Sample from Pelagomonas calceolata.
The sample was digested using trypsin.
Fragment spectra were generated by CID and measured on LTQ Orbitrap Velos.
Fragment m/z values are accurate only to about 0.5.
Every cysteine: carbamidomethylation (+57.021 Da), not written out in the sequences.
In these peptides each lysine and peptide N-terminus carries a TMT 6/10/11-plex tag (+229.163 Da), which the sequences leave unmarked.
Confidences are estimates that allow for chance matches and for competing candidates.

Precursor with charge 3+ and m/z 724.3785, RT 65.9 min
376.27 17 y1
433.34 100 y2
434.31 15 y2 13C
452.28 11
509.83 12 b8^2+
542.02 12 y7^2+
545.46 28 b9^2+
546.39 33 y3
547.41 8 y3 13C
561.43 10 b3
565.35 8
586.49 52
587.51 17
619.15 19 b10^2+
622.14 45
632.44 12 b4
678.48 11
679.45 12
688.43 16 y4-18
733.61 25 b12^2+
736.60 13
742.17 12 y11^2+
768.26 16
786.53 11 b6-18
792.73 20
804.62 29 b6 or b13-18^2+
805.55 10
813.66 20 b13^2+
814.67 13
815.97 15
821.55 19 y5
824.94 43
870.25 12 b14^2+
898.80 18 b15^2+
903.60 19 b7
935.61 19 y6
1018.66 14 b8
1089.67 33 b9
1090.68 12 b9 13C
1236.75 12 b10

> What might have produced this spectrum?
1. IFAAGDVDAFNDCLGK (0.99)

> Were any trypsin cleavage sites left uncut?
None were missed.

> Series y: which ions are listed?
y1, y2, y3, y5, y6, y7 and y11.

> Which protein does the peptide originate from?
PCI domain-containing protein (PCAL00307_LOCUS21293, A0A7S4EDS4), residues 248 to 263.